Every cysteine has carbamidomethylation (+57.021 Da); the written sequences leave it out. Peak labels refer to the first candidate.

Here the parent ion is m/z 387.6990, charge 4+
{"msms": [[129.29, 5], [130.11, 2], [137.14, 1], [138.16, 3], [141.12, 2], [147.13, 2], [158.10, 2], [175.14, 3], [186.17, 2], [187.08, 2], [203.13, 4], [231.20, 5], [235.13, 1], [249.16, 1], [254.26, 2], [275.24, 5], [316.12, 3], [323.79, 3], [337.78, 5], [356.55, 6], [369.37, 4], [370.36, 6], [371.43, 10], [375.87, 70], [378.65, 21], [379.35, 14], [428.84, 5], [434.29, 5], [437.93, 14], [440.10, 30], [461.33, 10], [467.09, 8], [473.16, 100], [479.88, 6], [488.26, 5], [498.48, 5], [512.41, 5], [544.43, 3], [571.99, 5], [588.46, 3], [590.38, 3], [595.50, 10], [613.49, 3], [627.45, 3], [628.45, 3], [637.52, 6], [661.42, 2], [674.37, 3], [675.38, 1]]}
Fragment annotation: 275.24 = y(2)+, 461.33 = y(4)+, 590.38 = y(5)+, 437.93 = y(8)++, 595.50 = y(11)++, 440.10 = y(12)+++, 473.16 = y(13)+++, 231.20 = b(2)+, 674.37 = b(6)+, 479.88 = b(9)++, 544.43 = b(10)++, 637.52 = b(12)++, 379.35 = y(7)-H2O++, 467.09 = y(13)-H2O+++, 203.13 = a(2)+, 378.65 = b(7)-H2O++ or b(7)-NH3++, 675.38 = b(6)+ 13C
Best candidate: MVKDAEVNAEADKK
Match confidence: confident, 99%
Elemental formula: C64H110N18O24S | Theoretical neutral mass: 1546.7661 Da | Mass error: +0.5 ppm | Bonds covered: 7 of 13 | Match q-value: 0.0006 | Protein match: Chaperone protein DnaK (dnaK, A6QHC3) | Protein's organism: Staphylococcus aureus | Neutral mass: 1546.767 Da | Order not fixed by the main ion series: D4-E6, V7-A9, A11-D12

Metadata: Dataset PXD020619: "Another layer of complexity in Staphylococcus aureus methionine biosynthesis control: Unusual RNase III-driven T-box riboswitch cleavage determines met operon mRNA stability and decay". Sample source (organism): Staphylococcus aureus subsp. aureus str. Newman. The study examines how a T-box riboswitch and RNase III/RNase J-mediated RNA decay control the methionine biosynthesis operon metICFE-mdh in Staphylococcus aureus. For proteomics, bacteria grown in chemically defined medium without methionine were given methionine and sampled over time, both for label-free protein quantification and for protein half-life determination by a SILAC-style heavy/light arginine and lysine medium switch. Conditions of this sample: strain: Newman; material: cells; medium: chemically defined medium without methionine; treatment: methionine addition after methionine deprivation; dose: 10 mM methionine. The proteins underwent trypsin digestion. Fragment m/z values are accurate only to about 0.5.